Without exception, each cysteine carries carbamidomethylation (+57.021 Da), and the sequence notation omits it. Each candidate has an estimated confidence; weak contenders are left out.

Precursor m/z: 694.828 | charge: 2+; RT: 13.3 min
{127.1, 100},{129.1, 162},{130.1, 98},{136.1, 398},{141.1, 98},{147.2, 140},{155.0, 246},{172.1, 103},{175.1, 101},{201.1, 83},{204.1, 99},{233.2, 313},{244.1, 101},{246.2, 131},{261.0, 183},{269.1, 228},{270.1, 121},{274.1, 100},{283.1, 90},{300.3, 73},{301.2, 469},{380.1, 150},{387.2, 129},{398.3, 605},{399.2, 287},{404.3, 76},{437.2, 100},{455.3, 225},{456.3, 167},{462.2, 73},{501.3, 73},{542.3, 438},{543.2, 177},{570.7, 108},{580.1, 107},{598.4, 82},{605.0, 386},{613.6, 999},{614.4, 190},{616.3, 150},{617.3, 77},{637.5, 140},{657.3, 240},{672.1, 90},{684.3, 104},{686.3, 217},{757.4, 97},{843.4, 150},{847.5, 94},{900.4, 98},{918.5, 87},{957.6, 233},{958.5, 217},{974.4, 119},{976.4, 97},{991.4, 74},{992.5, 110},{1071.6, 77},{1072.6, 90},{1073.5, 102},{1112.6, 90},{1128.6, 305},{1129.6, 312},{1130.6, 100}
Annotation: 129.1: y1-H2O | 147.2: y1 | 204.1: y2 | 233.2: a2 | 261.0: b2 | 283.1: y3-H2O | 300.3: b3-H2O | 301.2: y3 | 380.1: y4-H2O | 398.3: y4 | 404.3: a4 | 437.2: y5-H2O | 455.3: y5 | 542.3: y6 | 543.2: y6 iso1 | 613.6: y14(2+) | 616.3: b7-NH3 | 617.3: b7-NH3 iso1 | 657.3: y7 | 843.4: y9 | 847.5: b9 | 900.4: y10 | 957.6: y11 | 974.4: b11-NH3 | 991.4: b11 | 1071.6: y12 | 1128.6: y13
Best match: YPGNGGSVDSGPPGK - 0.99
Theoretical neutral mass: 1387.6368 Da
Intensity explained: 52%
Bonds covered: 13 of 14
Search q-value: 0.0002
Residues whose order the peaks leave open: S7-V8

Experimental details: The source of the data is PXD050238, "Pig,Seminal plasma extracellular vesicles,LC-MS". This one is from Sus scrofa domesticus. Sample details: strain: Yorkshire; material: seminal plasma extracellular vesicles; extract: ultracentrifugation-isolated vesicles, urea lysis, FASP trypsin digest. The sample was digested using trypsin. Setup: Orbitrap Fusion, HCD. Fragment masses are of low resolution, good to about 0.5 m/z.